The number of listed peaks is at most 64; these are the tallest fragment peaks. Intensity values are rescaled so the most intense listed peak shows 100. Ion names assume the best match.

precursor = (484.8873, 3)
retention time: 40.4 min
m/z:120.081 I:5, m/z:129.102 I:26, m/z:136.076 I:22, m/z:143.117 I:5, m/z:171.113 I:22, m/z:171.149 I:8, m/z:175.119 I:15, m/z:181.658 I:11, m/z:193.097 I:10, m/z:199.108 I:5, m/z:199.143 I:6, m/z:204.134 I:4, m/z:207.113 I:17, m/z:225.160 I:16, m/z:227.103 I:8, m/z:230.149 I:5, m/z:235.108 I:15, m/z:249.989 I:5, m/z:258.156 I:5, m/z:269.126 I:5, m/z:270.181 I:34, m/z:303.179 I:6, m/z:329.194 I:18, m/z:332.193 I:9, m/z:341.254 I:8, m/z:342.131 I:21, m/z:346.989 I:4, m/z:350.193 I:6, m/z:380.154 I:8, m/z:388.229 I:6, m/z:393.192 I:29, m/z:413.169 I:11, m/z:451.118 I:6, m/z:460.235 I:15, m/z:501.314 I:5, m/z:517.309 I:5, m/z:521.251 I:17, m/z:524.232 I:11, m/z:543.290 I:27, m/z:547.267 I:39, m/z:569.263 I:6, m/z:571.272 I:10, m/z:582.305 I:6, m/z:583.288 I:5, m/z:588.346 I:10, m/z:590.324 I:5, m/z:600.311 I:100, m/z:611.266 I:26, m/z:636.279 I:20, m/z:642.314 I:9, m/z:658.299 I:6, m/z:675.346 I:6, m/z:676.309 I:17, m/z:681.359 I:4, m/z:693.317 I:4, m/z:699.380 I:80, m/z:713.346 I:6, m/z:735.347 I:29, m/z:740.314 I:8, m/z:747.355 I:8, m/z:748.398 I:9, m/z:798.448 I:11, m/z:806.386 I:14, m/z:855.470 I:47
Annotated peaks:
175.119 y1
393.192 y3
524.232 y4
611.266 y5
740.314 y6
676.309 y12++
230.149 b2
571.272 b5
642.314 b6
713.346 b7
258.156 y2-CH4SO
329.194 y3-CH4SO
460.235 y4-CH4SO
547.267 y5-CH4SO
Suggested sequence: TKPEDAAESMAM[Oxidation]R, probability 85% or something unlisted, probability 15%
Modified residues: oxidation on M12 | Chemical formula: C57H97N17O23S2 | Theoretical neutral mass: 1451.6385 Da | Precursor mass error: +1.1 ppm | Explained intensity: 22% | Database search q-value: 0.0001 | From protein: Response regulator MprA (mprA, P9WGM9) | Residues: 121-133 | Taxon: Mycobacterium tuberculosis | Order not fixed by the main ion series: P3-D5, A11-M12
Apparently also in the isolation window: IGVVGPNGAGK (2+, m/z 484.78): b2 171.113, y2 204.134, b3 270.181, y4 332.193, y6 543.290, y7 600.311, y8 699.380, y9 798.448, y10 855.470

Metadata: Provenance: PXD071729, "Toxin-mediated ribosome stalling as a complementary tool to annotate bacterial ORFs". Origin (species): Mycobacterium tuberculosis H37Rv. Proteolysis was carried out with trypsin. The measurements were made on Orbitrap Eclipse.